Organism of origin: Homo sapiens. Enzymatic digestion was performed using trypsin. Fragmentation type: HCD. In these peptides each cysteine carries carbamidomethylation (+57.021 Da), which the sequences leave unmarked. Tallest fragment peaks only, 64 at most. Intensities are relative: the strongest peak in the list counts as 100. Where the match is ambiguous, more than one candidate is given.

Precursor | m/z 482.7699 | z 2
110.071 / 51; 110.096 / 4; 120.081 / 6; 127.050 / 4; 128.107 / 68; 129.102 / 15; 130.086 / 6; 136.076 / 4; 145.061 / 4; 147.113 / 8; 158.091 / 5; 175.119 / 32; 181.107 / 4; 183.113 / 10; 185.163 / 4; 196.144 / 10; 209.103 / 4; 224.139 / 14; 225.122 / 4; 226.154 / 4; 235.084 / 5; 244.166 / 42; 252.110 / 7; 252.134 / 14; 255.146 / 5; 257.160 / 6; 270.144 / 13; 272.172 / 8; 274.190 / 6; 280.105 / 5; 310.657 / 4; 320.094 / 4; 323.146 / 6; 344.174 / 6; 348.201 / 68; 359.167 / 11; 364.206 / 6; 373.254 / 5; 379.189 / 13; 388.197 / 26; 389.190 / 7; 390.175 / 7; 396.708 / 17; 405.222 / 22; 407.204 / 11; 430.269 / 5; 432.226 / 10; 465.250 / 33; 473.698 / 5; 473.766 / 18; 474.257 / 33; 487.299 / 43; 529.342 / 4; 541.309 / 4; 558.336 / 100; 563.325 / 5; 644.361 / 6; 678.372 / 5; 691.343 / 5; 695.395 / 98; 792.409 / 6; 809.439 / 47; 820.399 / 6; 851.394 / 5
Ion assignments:
- 175.119: y1
- 274.190: y2
- 373.254: y3
- 487.299: y4
- 558.336: y5
- 695.395: y6
- 348.201: y6^2
- 809.439: y7
- 405.222: y7^2
- 270.144: b2
- 407.204: b3
- 158.091: y1-NH3
- 257.160: y2-NH3
- 541.309: y5-NH3
- 678.372: y6-NH3
- 792.409: y7-NH3
- 396.708: y7-NH3^2
- 252.134: b2-H2O
- 389.190: b3-H2O
- 390.175: b3-NH3
- 128.107: a1
- 473.766: precursor-H2O^2
- 474.257: precursor-NH3^2
- 181.107: int. HA-CO
- 209.103: int. HA
- 252.110: int. NH
- 323.146: int. NHA
- 110.071: imm H
Rank 1: [+42.0106]-LNHANVVR
Chance of being right: 0.99
Theoretical neutral mass: 963.5250 Da; Mass error: +0.2 ppm; Matched intensity: 69%; Protein's organism: Homo sapiens; Measured neutral mass: 963.525 Da; Residues the ladder does not order: none